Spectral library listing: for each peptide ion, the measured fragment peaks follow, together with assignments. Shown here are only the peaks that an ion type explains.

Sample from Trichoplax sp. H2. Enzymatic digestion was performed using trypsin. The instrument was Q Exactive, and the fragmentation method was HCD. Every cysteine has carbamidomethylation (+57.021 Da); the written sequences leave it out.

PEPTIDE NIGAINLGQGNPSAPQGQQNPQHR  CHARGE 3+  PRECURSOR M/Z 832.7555
175.119 (I=8) [y1]
200.139 (I=100) [a2]
226.119 (I=4) [int(PQ)]
228.134 (I=62) [b2]
243.107 (I=5) [int(QN)]
285.157 (I=32) [b3]
312.177 (I=8) [y2]
356.194 (I=42) [b4]
452.253 (I=7) [b5-NH3]
469.277 (I=9) [b5]
537.286 (I=30) [y4]
595.301 (I=36) [y10++]
651.331 (I=9) [y5]
722.855 (I=38) [y13++]
779.388 (I=8) [y6]
900.930 (I=50) [y17++]
957.473 (I=9) [y18++]
964.477 (I=8) [y8]
1014.501 (I=18) [y19++]
1135.061 (I=18) [y22++]
1189.586 (I=52) [y10]
1444.704 (I=11) [y13]
Assignment confidence: almost certain

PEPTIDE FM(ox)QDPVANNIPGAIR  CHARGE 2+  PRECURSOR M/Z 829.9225
120.081 (I=21) [F immonium]
169.133 (I=3) [int(PV-CO)]
175.119 (I=15) [y1]
197.129 (I=3) [int(PV)]
226.120 (I=3) [int(PGA)]
231.113 (I=9) [b2-CH4SO]
244.092 (I=3) [int(QD)]
276.100 (I=4) [int(M(ox)Q)]
288.202 (I=3) [y2]
295.111 (I=42) [b2]
359.171 (I=5) [b3-CH4SO]
391.128 (I=11) [int(M(ox)QD)]
416.261 (I=4) [y4]
423.170 (I=4) [b3]
474.200 (I=10) [b4-CH4SO]
496.285 (I=2) [y5-NH3]
513.316 (I=100) [y5]
538.199 (I=27) [b4]
561.324 (I=10) [y11++]
609.336 (I=5) [int(PVANNI)]
626.396 (I=13) [y6]
673.868 (I=4) [y13-H2O++]
734.321 (I=5) [b6]
740.439 (I=5) [y7]
805.353 (I=4) [b7]
854.482 (I=16) [y8]
925.520 (I=23) [y9]
1121.646 (I=55) [y11]
1236.670 (I=11) [y12]
1364.727 (I=13) [y13]
Assignment confidence: almost certain

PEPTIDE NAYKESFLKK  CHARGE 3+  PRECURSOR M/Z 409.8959
60.045 (I=3) [S immonium]
74.061 (I=5) [y1++]
84.045 (I=12) [E-H2O immonium]
84.081 (I=50) [K-NH3 immonium]
86.097 (I=76) [L/I immonium]
87.056 (I=22) [a1]
102.055 (I=6) [E immonium]
120.081 (I=18) [F immonium]
129.102 (I=100) [y1-H2O]
130.086 (I=14) [y1-NH3]
136.075 (I=46) [Y immonium]
147.113 (I=19) [y1]
158.092 (I=18) [a2]
186.087 (I=2) [b2]
275.208 (I=6) [y2]
311.700 (I=1) [y5++]
367.216 (I=2) [y6-H2O++]
388.290 (I=2) [y3]
440.269 (I=2) [y7++]
535.359 (I=2) [y4]
557.314 (I=2) [y9++]
Assignment confidence: almost certain

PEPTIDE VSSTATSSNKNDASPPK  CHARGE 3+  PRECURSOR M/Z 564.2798
129.102 (I=41) [y1-H2O]
147.113 (I=6) [y1]
159.113 (I=47) [a2]
169.097 (I=6) [b2-H2O]
187.108 (I=32) [b2]
244.166 (I=12) [y2]
341.218 (I=100) [y3]
499.289 (I=9) [y5]
623.309 (I=22) [y12++]
658.826 (I=13) [y13++]
709.349 (I=7) [y14++]
709.854 (I=8) [y14++ isotope]
752.864 (I=32) [y15++]
787.866 (I=7) [y16-NH3++]
796.379 (I=45) [y16++]
Assignment confidence: almost certain

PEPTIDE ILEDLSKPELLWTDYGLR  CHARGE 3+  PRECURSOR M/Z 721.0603
159.091 (I=42) [W immonium]
173.127 (I=9) [int(LS-CO)]
175.118 (I=20) [y1]
183.111 (I=2) [int(LS-H2O)]
198.122 (I=8) [int(SK-H2O)]
199.070 (I=2) [int(TD-H2O)]
199.107 (I=3) [int(PE-CO)]
199.179 (I=100) [a2]
201.122 (I=26) [int(LS)]
215.138 (I=8) [int(LE-CO)]
216.133 (I=33) [int(SK)]
217.080 (I=5) [int(TD)]
227.065 (I=4) [int(ED-H2O)]
227.100 (I=10) [int(PE)]
227.174 (I=43) [b2]
229.116 (I=9) [int(DL)]
243.131 (I=10) [int(LE)]
245.074 (I=9) [int(ED)]
288.201 (I=5) [y2]
316.146 (I=2) [int(DLS)]
340.148 (I=6) [int(LED-H2O)]
340.185 (I=12) [int(PEL)]
345.223 (I=9) [y3]
358.159 (I=19) [int(LED)]
443.245 (I=3) [a4]
445.190 (I=7) [int(EDLS)]
447.210 (I=5) [y7-NH3++]
453.268 (I=7) [int(PELL)]
468.279 (I=5) [int(KPEL)]
471.244 (I=12) [b4]
508.285 (I=53) [y4]
623.311 (I=22) [y5]
681.853 (I=8) [y11++]
724.357 (I=45) [y6]
745.897 (I=6) [y12++]
903.475 (I=7) [y15++]
910.437 (I=49) [y7]
958.984 (I=7) [y16-H2O++]
967.990 (I=17) [y16++]
968.492 (I=22) [y16++ isotope]
1007.535 (I=2) [b9-H2O]
1023.524 (I=15) [y8]
1024.527 (I=16) [y17++]
1025.549 (I=14) [b9]
1136.602 (I=6) [y9]
1138.624 (I=8) [b10]
1251.711 (I=3) [b11]
1362.698 (I=71) [y11]
Assignment confidence: highly likely